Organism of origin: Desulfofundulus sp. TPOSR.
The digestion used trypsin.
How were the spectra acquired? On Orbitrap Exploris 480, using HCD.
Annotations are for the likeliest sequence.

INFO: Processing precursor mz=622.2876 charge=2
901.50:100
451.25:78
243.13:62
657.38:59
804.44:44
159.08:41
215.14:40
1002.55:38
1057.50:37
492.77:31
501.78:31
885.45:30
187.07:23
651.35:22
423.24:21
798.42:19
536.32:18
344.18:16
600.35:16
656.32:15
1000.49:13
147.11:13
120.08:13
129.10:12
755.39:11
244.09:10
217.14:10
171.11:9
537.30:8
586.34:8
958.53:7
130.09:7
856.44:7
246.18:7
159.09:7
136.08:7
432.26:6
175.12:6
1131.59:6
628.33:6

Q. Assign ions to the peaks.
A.
y1 +R	175.12
y3 +FT	423.24
y4 +I	536.32
y5 +D	651.35
y6 +F	798.42
y7 +S	885.45
y8 +D	1000.49
y9 +G	1057.50
b2 +DA	187.07
b3 +G	244.09
a2	159.08
F immonium	120.08

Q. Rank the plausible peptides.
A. DAGDSFDIFTR (confident, 99%)
Probably mixed in: LETPFGPAWVK, charge 2, m/z 622.84; its peaks: y1 147.11, b2 243.13, y2 246.18, b3 344.18, y3 432.26, y5 600.35, y6 657.38, y7 804.44, y8 901.50, y9 1002.55, y10 1131.59